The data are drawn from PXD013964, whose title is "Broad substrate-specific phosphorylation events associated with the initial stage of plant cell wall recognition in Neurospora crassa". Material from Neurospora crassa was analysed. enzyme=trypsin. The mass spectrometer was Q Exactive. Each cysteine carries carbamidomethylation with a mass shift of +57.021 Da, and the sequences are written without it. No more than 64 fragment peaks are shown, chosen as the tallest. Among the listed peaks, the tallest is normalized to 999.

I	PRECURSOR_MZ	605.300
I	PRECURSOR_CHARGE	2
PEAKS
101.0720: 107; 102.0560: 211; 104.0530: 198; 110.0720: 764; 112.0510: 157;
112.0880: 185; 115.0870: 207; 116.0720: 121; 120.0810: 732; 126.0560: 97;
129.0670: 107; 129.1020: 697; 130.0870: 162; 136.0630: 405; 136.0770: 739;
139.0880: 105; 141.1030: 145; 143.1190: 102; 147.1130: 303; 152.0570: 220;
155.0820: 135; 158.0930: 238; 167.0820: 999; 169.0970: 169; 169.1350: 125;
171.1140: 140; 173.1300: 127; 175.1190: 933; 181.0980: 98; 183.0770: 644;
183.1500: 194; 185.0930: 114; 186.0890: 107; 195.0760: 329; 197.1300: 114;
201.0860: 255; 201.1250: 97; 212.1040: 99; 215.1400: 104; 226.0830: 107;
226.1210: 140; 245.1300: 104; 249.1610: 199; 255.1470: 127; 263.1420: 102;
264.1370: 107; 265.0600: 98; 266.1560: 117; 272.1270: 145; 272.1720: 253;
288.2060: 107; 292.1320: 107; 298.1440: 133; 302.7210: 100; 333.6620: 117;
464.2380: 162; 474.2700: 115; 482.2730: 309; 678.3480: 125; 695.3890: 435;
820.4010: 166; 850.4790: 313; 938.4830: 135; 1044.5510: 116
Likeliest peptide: [+42.0106]-SAANEPFYLR
Reliability: very high
Mods: acetylation on the N-terminus
Formula: C55H80N14O17
Monoisotopic mass: 1208.5826 Da
Matched intensity: 33%
Bonds covered: 5 of 9
From protein: Mago nashi protein (NCU04405, Q7RZ69)
Location: 2-11
Residues whose order the peaks leave open: S1-A2, N4-E5, P6-Y8
Matched peaks:
ion	m/z
a1	102.0560
R-NH3 immonium	112.0880
F immonium	120.0810
Y immonium	136.0770
y1-NH3	158.0930
y1	175.1190
b2-H2O	183.0770
b2	201.0860
b3	272.1270
y2	288.2060
y5-NH3	678.3480
y5	695.3890
y7	938.4830